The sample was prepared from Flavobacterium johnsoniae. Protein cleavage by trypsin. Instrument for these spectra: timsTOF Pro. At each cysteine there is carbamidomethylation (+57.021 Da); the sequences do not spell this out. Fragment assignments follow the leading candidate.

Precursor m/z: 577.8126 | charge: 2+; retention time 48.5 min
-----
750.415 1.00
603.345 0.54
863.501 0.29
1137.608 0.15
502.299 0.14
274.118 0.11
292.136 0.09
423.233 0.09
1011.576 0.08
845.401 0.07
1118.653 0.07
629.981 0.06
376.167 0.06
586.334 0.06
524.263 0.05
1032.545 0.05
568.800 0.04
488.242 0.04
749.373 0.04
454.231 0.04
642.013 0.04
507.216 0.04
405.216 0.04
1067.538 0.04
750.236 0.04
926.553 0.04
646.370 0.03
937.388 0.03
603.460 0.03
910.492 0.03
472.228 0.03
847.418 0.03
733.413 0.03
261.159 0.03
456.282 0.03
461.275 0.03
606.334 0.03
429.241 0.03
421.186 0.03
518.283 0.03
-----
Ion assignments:
- y4, 502.299
- y5, 603.345
- y6, 750.415
- y7, 863.501
- b4, 405.216
- b3-H2O, 274.118
- int FL, 261.159
- int FTIV, 461.275
What it could be:
1. GSFLFTIVDR (strong)
Modifications: none | Calculated mass: 1153.6132 Da | Bond coverage: 4 of 9 | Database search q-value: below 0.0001 | Protein: Methyltransferase FkbM family (Fjoh_0324, A5FN58) | Residues the ladder does not order: G1-F3, I7-R10